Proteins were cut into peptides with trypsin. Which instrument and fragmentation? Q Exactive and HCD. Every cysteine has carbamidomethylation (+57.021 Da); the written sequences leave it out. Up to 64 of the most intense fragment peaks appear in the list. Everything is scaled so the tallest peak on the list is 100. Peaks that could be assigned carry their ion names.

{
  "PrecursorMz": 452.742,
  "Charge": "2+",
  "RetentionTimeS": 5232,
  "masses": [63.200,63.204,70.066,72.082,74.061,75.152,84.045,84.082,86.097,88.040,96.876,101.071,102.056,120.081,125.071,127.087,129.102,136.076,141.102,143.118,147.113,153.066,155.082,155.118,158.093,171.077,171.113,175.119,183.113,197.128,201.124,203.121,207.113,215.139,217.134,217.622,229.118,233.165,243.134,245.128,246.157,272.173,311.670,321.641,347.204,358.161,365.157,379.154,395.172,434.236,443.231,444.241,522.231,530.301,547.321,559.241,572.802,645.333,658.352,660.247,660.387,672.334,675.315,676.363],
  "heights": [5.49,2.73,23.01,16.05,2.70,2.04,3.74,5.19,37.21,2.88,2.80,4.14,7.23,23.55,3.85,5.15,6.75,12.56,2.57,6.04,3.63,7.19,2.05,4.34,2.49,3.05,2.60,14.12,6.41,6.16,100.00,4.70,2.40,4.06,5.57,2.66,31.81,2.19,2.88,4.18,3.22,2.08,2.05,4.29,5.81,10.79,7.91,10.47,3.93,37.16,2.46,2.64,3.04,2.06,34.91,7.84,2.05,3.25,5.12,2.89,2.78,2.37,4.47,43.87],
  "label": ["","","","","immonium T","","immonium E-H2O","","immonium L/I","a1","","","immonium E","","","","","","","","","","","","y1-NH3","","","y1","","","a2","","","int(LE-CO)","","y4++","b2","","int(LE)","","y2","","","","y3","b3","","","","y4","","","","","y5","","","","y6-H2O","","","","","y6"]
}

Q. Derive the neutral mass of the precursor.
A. 903.469 Da, from (m/z − 1.00728) × 2.

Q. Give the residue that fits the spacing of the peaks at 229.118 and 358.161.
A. Gap 129.043: glutamate (E), residue mass 129.043.

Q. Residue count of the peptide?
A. Peptide length = 8 residues.

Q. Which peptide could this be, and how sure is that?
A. DLEISTAR, probability 0.99

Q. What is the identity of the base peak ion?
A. Peak at m/z 201.124, assigned a2: the first 2 residues (DL), charge 1+, minus CO.

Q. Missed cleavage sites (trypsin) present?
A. The peptide contains none.

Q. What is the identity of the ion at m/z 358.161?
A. m/z 358.161 is identified as b3, representing the first 3 residues (DLE), charge 1+.